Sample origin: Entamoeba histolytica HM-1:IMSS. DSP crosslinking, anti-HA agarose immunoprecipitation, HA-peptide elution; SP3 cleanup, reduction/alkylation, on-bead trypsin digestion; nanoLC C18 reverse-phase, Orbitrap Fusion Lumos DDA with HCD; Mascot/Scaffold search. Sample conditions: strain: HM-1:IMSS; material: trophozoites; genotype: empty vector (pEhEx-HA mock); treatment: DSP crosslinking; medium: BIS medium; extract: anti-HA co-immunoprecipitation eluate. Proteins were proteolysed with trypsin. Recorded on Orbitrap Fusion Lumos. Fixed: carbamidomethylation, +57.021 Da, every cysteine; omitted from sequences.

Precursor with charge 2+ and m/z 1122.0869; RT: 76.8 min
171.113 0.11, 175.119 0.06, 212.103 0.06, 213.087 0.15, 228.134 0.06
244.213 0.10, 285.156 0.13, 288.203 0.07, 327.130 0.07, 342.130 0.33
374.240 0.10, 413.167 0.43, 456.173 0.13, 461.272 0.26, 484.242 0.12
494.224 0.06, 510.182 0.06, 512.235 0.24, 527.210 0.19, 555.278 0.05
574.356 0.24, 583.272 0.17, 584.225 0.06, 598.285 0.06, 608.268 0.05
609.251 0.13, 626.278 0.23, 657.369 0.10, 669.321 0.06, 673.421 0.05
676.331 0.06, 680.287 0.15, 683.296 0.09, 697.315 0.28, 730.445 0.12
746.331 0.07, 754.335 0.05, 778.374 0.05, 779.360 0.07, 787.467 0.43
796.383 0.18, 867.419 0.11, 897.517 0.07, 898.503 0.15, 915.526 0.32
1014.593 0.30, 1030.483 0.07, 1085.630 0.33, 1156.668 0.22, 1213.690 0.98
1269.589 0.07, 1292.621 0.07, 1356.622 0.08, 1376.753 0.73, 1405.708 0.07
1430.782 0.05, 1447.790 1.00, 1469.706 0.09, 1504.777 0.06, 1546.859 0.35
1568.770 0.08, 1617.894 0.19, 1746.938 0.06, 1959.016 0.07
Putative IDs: {"GINPDEAVAYGAAVQGGVLSNIK": 0.99}
Elemental formula: C98H159N27O33 | Calculated mass: 2242.1594 Da | Precursor mass error: -0.1 ppm | Intensity explained: 84% | Bonds covered: 18 of 22 | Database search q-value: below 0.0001 | Protein's organism: Entamoeba histolytica | Precursor neutral mass: 2242.159 Da | Residues whose order the peaks leave open: G1-I2, P4-D5, N21-K23
Fragment annotation:
- y3, 374.24
- y4, 461.27
- y5, 574.36
- y6, 673.42
- y7, 730.45
- y8, 787.47
- y9, 915.53
- y10, 1014.59
- y11, 1085.63
- y12, 1156.67
- y13, 1213.69
- y14, 1376.75
- y15, 1447.79
- y16, 1546.86
- y17, 1617.89
- y18, 1746.94
- y20, 1959.02
- b2, 171.11
- b3, 285.16
- b6, 626.28
- b7, 697.32
- b8, 796.38
- b9, 867.42
- b10, 1030.48
- y9-H2O, 897.52
- y9-NH3, 898.50
- b6-H2O, 608.27
- b6-NH3, 609.25
- b7-NH3, 680.29
- b8-H2O, 778.37
- b8-NH3, 779.36
- a6, 598.29
- a7, 669.32
- internal NP, 212.10
- internal PD, 213.09
- internal IN, 228.13
- internal NPD, 327.13
- internal PDE, 342.13
- internal PDEA, 413.17
- internal NPDE, 456.17
- internal PDEAV, 512.24
- internal PDEAVA, 583.27